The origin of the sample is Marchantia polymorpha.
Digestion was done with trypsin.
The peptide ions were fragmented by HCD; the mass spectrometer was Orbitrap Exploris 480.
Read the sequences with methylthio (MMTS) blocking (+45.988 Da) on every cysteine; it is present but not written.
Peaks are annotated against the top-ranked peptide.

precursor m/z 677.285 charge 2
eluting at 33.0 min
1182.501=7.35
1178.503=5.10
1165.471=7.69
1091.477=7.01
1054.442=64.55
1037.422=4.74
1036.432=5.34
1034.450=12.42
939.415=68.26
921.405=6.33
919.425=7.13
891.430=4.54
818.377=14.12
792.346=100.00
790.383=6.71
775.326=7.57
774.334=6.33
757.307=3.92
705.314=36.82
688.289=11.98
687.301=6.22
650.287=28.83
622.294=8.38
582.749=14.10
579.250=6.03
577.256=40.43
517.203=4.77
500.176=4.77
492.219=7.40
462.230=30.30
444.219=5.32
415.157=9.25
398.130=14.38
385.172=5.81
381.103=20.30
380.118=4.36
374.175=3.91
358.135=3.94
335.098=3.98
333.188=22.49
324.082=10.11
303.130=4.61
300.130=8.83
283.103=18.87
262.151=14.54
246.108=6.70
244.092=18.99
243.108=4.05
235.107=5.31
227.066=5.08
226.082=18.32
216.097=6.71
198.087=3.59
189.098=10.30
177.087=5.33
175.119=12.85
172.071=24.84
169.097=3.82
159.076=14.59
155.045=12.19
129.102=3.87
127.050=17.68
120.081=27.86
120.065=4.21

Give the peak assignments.
y1 175.119 | y2 262.151 | y3 333.188 | y4 462.230 | y5 577.256 | y6 705.314 | y7 792.346 | y8 939.415 | y9 1054.442 | y10 1182.501 | b2 172.071 | b3 300.130 | b4 415.157 | y4-H2O 444.219 | y6-H2O 687.301 | y6-NH3 688.289 | y7-H2O 774.334 | y7-NH3 775.326 | y8-H2O 921.405 | y9-H2O 1036.432 | y9-NH3 1037.422 | y10-NH3 1165.471 | y10-H2O(2+) 582.749 | b2-NH3 155.045 | b3-NH3 283.103 | b4-NH3 398.130 | AS internal 159.076 | SQ-H2O internal 198.087 | SQ internal 216.097 | FS internal 235.107 | NQ internal 243.108 | QD internal 244.092 | NQD internal 358.135 | imm F 120.081

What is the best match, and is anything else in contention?
GNQDFSQDEASR, high, 99%